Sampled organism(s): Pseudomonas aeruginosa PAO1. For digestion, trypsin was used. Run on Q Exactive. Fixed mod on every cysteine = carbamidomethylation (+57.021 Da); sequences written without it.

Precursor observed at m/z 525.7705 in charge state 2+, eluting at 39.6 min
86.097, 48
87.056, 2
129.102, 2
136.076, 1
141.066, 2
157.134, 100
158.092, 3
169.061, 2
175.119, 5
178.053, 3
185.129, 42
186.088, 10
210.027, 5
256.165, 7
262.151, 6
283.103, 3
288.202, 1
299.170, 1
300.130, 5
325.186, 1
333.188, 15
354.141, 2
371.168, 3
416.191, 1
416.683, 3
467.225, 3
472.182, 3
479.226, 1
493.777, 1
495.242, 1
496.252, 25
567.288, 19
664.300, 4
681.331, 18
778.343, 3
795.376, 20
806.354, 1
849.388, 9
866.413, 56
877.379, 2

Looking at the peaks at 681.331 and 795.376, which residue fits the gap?
The observed gap, 114.045, agrees with the residue mass of asparagine (N), 114.043.

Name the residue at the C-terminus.
R (arginine).

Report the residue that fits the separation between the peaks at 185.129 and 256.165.
The spacing of 71.036 matches alanine (A), whose residue mass is 71.037.

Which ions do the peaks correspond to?
86.10 (immonium L/I), 87.06 (immonium N), 136.08 (immonium Y), 157.13 (a2), 158.09 (y1-NH3), 175.12 (y1), 185.13 (b2), 186.09 (internal-AN), 256.17 (b3), 262.15 (y2), 299.17 (internal-IAN), 300.13 (internal-ANN), 333.19 (y3), 371.17 (internal-ANNA), 467.23 (b5-NH3), 479.23 (y4-NH3), 496.25 (y4), 567.29 (y5), 664.30 (y6-NH3), 681.33 (y6), 778.34 (y7-NH3), 795.38 (y7), 849.39 (y8-NH3), 866.41 (y8)

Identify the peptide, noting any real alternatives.
AIANNAYASR (0.99)

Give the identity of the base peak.
m/z 157.134 corresponds to a2, i.e. the first 2 residues (AI), charge 1+, minus CO.

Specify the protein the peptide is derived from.
Chitinase class I (TUEID40_06211, A0A5E5R9U7), residues 97 to 106; the same sequence is also encoded elsewhere (other genes: 7).